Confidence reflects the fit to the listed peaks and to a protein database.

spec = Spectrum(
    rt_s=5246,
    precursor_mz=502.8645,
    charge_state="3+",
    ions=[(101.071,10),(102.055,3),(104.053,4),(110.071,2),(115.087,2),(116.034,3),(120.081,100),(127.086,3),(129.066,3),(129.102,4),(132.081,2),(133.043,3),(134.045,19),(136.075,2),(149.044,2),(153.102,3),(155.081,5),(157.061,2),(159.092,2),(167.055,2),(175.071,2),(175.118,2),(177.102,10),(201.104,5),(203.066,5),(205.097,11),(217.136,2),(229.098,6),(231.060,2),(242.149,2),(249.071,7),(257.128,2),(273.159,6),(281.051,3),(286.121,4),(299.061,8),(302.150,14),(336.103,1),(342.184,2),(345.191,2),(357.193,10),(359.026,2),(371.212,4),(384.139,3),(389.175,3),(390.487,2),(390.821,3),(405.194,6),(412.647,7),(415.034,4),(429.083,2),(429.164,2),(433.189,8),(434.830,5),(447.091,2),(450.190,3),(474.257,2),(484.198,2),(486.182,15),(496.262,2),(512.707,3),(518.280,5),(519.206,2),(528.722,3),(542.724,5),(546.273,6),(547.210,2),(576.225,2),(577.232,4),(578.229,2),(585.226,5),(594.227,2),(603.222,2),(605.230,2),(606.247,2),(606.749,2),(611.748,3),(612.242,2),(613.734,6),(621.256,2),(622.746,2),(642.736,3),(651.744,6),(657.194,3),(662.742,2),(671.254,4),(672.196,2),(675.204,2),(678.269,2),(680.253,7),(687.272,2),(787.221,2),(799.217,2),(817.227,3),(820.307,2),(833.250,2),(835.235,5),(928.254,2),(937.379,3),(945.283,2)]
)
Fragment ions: 134.05 (y1 +D), 249.07 (y2 +D), 336.10 (y3 +S), 833.25 (y7), 205.10 (b2 +FG), 302.15 (b3 +P), 433.19 (b4 +M), 546.27 (b5 +I), 116.03 (y1-H2O), 231.06 (y2-H2O), 177.10 (a2), 405.19 (a4), 518.28 (a5), 286.12 (int GPM), 342.18 (int PMI), 101.07 (imm. Q), 104.05 (imm. M), 120.08 (imm. F), 133.04 (imm. C(cam))
Suggested sequence: FGPMIQC[+57.0215]DLSSDD, carrying a sodium ion in place of a proton (+21.982 Da) at an undetermined site
Estimated confidence: 90%
Alternatives: none

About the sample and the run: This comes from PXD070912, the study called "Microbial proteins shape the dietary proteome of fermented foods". Digestion protease: trypsin. How were the spectra acquired? On Orbitrap Exploris 480, using HCD.